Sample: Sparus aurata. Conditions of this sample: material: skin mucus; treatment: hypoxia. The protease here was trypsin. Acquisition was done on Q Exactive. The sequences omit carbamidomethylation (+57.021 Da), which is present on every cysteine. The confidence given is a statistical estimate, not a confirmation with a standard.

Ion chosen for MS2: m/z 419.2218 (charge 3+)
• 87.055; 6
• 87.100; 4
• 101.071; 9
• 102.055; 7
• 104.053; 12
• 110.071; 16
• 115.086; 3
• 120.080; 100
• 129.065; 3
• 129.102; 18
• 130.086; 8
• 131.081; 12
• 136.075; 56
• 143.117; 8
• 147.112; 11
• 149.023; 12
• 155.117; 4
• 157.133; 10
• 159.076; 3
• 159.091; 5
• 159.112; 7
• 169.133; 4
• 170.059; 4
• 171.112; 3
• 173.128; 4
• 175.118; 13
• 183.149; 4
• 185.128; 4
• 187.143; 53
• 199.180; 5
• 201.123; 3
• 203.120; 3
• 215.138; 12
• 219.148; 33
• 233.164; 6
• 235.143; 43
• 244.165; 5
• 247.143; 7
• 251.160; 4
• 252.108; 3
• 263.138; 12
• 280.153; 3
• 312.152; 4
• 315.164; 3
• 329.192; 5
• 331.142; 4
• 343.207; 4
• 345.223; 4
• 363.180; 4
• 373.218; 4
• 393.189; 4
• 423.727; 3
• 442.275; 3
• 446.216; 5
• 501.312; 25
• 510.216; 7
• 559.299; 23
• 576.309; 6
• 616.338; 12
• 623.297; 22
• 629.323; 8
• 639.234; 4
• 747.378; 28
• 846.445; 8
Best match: FVYVMDTRPK
Confidence in the match: 0.99
Modifications: none | Elemental formula: C58H90N14O15S | Monoisotopic mass: 1254.6431 Da | Intensity explained: 53% | Protein: Myotubularin related protein 6 (MTMR6, A0A671WC50) | Location: 245-254 | Species: Sparus aurata | Neutral mass: 1254.644 Da
Fragment ions:
* 147.112 = y1+
* 244.165 = y2+
* 501.312 = y4+
* 251.160 = y4++
* 616.338 = y5+
* 747.378 = y6+
* 846.445 = y7+
* 423.727 = y7++
* 247.143 = b2+
* 129.102 = y1-H2O+
* 130.086 = y1-NH3+
* 219.148 = a2+
* 235.143 = VY-CO internal
* 263.138 = VY internal
* 104.053 = M immonium
* 120.080 = F immonium
* 136.075 = Y immonium